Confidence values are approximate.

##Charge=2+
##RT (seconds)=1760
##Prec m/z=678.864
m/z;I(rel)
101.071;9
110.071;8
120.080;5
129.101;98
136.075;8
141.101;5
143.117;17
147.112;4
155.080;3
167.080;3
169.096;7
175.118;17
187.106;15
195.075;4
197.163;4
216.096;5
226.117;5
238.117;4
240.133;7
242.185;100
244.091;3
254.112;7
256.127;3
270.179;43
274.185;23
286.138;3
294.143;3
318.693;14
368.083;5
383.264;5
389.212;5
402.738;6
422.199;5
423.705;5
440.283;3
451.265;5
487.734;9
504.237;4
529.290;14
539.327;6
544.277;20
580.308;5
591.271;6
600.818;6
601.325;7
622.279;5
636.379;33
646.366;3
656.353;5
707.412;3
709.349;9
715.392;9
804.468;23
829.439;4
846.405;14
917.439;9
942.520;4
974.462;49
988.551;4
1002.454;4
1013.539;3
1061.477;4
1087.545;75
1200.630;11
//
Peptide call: (cam)-VILGAHEEYIR
ID confidence: low
Precursor neutral mass: 1355.713 Da
What each peak is: 175.118 is y1 | 451.265 is y3 | 580.308 is y4 | 709.349 is y5 | 846.405 is y6 | 423.705 is y6²⁺ | 917.439 is y7 | 974.462 is y8 | 487.734 is y8²⁺ | 1087.545 is y9 | 544.277 is y9²⁺ | 1200.630 is y10 | 600.818 is y10²⁺ | 270.179 is b2 | 383.264 is b3 | 440.283 is b4 | 389.212 is b7²⁺ | 129.101 is a1 | 242.185 is a2 | 110.071 is H immonium | 136.075 is Y immonium | 601.325 is y10²⁺ isotope

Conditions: Protein cleavage by trypsin. Fragment spectra were generated by HCD and measured on Q Exactive.